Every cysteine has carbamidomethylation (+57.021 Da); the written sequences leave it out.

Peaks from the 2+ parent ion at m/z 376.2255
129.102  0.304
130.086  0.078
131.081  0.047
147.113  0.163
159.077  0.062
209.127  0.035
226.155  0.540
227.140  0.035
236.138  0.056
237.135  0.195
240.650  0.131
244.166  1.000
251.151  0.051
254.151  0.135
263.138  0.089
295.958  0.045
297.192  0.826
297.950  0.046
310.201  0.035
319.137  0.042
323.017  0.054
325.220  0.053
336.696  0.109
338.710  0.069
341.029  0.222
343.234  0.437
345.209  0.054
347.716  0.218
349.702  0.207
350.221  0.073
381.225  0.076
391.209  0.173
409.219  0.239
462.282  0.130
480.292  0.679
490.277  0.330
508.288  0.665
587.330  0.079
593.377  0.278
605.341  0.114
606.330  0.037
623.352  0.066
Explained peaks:
129.102 y1-18
130.086 y1-17
131.081 a2
147.113 y1
159.077 b2
226.155 y2-18
227.140 y2-17
237.135 int HV
240.650 y4(2+)
244.166 y2
251.151 int IH
254.151 b3-18
297.192 y5(2+)
338.710 y6-18(2+)
343.234 y3
347.716 y6(2+)
350.221 int IHV
381.225 a4
391.209 b4-18
409.219 b4
462.282 y4-18
480.292 y4
490.277 b5-18
508.288 b5
587.330 b6-18
593.377 y5
605.341 b6
Match: GTIHVPK
Assignment confidence: 99%
Chemical formula: C34H58N10O9 | Matched intensity: 86% | Taxon: Plasmodium falciparum | Observed mass: 750.436 Da | Residues the ladder does not order: none

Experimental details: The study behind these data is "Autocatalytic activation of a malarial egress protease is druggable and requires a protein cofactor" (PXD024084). Source organism: Plasmodium falciparum 3D7. Recorded for this sample: material: schizonts (in human erythrocytes); extract: anti-HA immunoprecipitate, SDS-PAGE gel band; fraction: gel band H. The protein sample was treated with trypsin for digestion. Instrument and fragmentation method: Orbitrap Fusion Lumos, CID.